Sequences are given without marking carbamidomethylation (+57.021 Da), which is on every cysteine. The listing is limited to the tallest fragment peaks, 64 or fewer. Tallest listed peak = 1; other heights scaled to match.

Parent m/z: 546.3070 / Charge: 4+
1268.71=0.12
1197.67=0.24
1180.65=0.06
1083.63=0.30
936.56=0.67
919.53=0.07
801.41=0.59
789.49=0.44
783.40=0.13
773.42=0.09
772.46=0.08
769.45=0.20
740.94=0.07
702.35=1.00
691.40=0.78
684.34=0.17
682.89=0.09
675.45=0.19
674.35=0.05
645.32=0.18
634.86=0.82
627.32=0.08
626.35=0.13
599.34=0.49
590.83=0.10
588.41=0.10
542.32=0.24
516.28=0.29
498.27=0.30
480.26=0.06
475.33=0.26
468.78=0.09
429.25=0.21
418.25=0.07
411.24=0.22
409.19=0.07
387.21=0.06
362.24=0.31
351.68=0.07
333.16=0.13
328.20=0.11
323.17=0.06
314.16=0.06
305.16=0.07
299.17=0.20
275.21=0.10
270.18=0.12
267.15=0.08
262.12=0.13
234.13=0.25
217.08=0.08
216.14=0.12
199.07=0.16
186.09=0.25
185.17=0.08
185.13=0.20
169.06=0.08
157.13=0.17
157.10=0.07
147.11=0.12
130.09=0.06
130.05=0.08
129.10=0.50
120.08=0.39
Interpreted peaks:
- y1 +K, 147.11
- y2 +K, 275.21
- y3 +S, 362.24
- y4 +L, 475.33
- y5 +L, 588.41
- y6 +S, 675.45
- y7 +N, 789.49
- y8 +F, 936.56
- y8²⁺, 468.78
- y9 +F, 1083.63
- y9²⁺, 542.32
- y10 +N, 1197.67
- y10²⁺, 599.34
- y11 +A, 1268.71
- y11²⁺, 634.86
- y12²⁺ +L, 691.40
- y13²⁺ +V, 740.94
- y14²⁺ +G, 769.45
- b4, 328.20
- b5 +T, 429.25
- b6 +S, 516.28
- b7 +E, 645.32
- b7²⁺, 323.17
- b8 +G, 702.35
- b8²⁺, 351.68
- b9 +V, 801.41
- y1-H2O, 129.10
- y1-NH3, 130.09
- y7-NH3, 772.46
- y8-NH3, 919.53
- y10-NH3, 1180.65
- y10-NH3²⁺, 590.83
- y11-NH3²⁺, 626.35
- y12-NH3²⁺, 682.89
- b5-H2O, 411.24
- b6-H2O, 498.27
- b7-H2O, 627.32
- b7-H2O²⁺, 314.16
- b8-H2O, 684.34
- b9-H2O, 783.40
- a8, 674.35
- a9, 773.42
- int. GV, 157.10
- int. LA-CO, 157.13
- int. LA, 185.13
- int. AN, 186.09
- int. SE-H2O, 199.07
- int. SK, 216.14
- int. SE, 217.08
- int. NF-CO, 234.13
- int. NF, 262.12
- int. GVL, 270.18
- int. LAN, 299.17
- int. ANF, 333.16
- int. NFF, 409.19
- imm. F, 120.08
Best candidate: KAGATSEGVLANFFNSLLSKK (confidence 99%)
Monoisotopic mass: 2181.1794 Da
Mass error: +8.9 ppm
Matched intensity: 96%
Bond coverage: 17 of 20
Taxon: Homo sapiens
Order not fixed by the main ion series: K1-A4

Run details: Origin (species): Homo sapiens. The method of fragmentation was HCD.